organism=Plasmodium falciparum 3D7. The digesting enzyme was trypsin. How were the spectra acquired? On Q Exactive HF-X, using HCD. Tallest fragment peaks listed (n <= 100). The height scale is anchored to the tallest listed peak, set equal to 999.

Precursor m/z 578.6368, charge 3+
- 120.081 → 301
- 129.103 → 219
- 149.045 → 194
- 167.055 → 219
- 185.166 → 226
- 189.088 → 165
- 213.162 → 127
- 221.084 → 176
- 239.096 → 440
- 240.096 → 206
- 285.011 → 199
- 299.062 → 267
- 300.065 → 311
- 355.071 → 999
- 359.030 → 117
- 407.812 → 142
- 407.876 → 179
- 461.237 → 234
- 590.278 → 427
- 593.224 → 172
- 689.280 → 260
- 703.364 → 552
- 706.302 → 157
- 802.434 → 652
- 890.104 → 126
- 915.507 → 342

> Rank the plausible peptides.
TDFDNLLIVLENAEK
P(correct): 0.99

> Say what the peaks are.
802.434,y7+
703.364,y6+
590.278,y5+
915.507,y8+
120.081,immonium F
689.280,b6-NH3+
461.237,y4+
185.166,internal IV-CO
129.103,y1-H2O+
593.224,b5+
189.088,a2+
706.302,b6+
213.162,internal IV

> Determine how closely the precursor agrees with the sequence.
The theoretical m/z is 578.6367, which gives an error of +0.1 ppm.

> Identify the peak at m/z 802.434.
m/z 802.434 is identified as y7+, representing the last 7 residues (VLENAEK), charge 1+.

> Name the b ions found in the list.
b5 and b6.

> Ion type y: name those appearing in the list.
y4, y5, y6, y7 and y8.